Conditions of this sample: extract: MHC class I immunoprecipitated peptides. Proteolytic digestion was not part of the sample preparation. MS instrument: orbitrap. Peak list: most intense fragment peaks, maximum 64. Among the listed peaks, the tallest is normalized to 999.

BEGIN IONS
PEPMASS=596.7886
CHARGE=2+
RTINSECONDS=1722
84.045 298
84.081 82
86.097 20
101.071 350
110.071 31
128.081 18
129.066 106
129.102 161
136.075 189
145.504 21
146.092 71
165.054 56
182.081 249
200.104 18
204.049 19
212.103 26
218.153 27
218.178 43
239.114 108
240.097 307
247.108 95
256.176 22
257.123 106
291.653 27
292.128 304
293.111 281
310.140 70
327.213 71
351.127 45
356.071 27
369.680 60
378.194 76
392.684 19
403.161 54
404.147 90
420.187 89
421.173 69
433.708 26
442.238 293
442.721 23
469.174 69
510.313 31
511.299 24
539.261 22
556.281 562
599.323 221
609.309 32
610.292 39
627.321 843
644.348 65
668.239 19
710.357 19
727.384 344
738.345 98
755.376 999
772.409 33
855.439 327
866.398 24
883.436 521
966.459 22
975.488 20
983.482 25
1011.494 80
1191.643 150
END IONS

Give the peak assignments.
* 182.08 = y1
* 310.14 = y2
* 256.18 = b2
* 327.21 = b3
* 442.24 = b4
* 556.28 = b5
* 627.32 = b6
* 755.38 = b7
* 378.19 = b7++
* 883.44 = b8
* 1011.49 = b9
* 292.13 = y2-H2O
* 293.11 = y2-NH3
* 420.19 = y3-H2O
* 421.17 = y3-NH3
* 539.26 = b5-NH3
* 609.31 = b6-H2O
* 610.29 = b6-NH3
* 738.35 = b7-NH3
* 369.68 = b7-NH3++
* 866.40 = b8-NH3
* 433.71 = b8-NH3++
* 599.32 = a6
* 727.38 = a7
* 855.44 = a8
* 200.10 = int AQ
* 257.12 = int QQ
* 84.05 = Imm-Q-NH3
* 101.07 = Imm-Q
* 136.08 = Imm-Y

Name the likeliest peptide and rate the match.
RVADNAQQQY 0.99

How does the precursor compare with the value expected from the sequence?
Computed m/z 596.7889, giving -0.5 ppm error.

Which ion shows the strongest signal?
It is b7 at m/z 755.376: the first 7 residues (RVADNAQ), charge 1+.